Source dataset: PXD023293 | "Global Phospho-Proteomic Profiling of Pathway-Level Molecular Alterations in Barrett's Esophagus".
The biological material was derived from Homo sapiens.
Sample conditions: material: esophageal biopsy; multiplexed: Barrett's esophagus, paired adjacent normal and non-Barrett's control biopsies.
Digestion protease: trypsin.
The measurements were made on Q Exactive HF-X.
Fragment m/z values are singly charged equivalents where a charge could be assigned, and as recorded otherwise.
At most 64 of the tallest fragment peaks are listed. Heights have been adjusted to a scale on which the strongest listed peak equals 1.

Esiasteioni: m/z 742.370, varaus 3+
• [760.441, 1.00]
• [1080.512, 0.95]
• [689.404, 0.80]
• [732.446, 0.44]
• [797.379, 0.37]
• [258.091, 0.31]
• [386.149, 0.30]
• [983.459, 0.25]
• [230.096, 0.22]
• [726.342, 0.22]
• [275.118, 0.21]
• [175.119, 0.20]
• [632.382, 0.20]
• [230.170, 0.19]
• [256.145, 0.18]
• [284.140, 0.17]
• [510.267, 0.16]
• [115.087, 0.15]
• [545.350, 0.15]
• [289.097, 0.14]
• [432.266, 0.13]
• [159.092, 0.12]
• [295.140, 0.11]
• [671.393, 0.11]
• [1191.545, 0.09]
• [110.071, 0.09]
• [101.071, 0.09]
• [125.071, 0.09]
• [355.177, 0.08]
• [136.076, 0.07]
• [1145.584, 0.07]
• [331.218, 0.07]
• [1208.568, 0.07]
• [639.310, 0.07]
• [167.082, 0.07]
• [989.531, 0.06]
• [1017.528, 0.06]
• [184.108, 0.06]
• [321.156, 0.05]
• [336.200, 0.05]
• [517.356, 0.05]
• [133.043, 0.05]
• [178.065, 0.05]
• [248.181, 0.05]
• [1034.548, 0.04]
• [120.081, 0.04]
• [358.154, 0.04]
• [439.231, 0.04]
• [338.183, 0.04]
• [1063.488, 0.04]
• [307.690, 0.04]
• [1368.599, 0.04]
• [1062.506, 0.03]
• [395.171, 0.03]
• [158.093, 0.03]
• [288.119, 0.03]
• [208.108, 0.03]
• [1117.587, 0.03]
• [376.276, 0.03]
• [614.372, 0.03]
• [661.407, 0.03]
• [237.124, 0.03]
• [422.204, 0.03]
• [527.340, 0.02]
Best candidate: [+229.1629]-TTLSGAPC[+57.0215]QPWASEATYR
Probability correct: 0.99
Other candidates: none close
Calculated mass: 2224.0786 Da
Cleavages seen: 17 of 17
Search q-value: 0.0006
Protein match: Coagulation factor XII (F12, P00748)
Order not shown by the fragments: none
Fragment annotation:
• [760.441, 1.00] "b6"
• [1080.512, 0.95] "y9"
• [689.404, 0.80] "b5"
• [732.446, 0.44] "a6"
• [797.379, 0.37] "y7"
• [258.091, 0.31] "internal PC[+57.0215]"
• [386.149, 0.30] "internal PC[+57.0215]Q"
• [983.459, 0.25] "y8"
• [230.096, 0.22] "internal PC[+57.0215]-CO"
• [726.342, 0.22] "y6"
• [275.118, 0.21] "?"
• [175.119, 0.20] "y1"
• [632.382, 0.20] "b4"
• [230.170, 0.19] "whole tag"
• [256.145, 0.18] "internal PW-CO"
• [284.140, 0.17] "internal PW"
• [510.267, 0.16] "y4"
• [115.087, 0.15] "?"
• [545.350, 0.15] "b3"
• [289.097, 0.14] "internal C[+57.0215]Q"
• [432.266, 0.13] "b2"
• [159.092, 0.12] "imm W"
• [295.140, 0.11] "?"
• [671.393, 0.11] "b5-H2O"
• [1191.545, 0.09] "y10-NH3"
• [110.071, 0.09] "?"
• [101.071, 0.09] "imm Q"
• [125.071, 0.09] "?"
• [355.177, 0.08] "internal PWA"
• [136.076, 0.07] "imm Y"
• [1145.584, 0.07] "b9"
• [331.218, 0.07] "b1"
• [1208.568, 0.07] "y10"
• [639.310, 0.07] "y5"
• [167.082, 0.07] "?"
• [989.531, 0.06] "a8"
• [1017.528, 0.06] "b8"
• [184.108, 0.06] "?"
• [321.156, 0.05] "y2-NH3"
• [336.200, 0.05] "?"
• [517.356, 0.05] "a3"
• [133.043, 0.05] "imm C(cam)"
• [178.065, 0.05] "?"
• [248.181, 0.05] "?"
• [1034.548, 0.04] "?"
• [120.081, 0.04] "?"
• [358.154, 0.04] "?"
• [439.231, 0.04] "y3"
• [338.183, 0.04] "y2"
• [1063.488, 0.04] "y9-NH3"
• [307.690, 0.04] "?"
• [1368.599, 0.04] "y11"
• [1062.506, 0.03] "y9-H2O"
• [395.171, 0.03] "?"
• [158.093, 0.03] "y1-NH3"
• [288.119, 0.03] "internal ASE"
• [208.108, 0.03] "?"
• [1117.587, 0.03] "a9"
• [376.276, 0.03] "?"
• [614.372, 0.03] "b4-H2O"
• [661.407, 0.03] "a5"
• [237.124, 0.03] "?"
• [422.204, 0.03] "y3-NH3"
• [527.340, 0.02] "b3-H2O"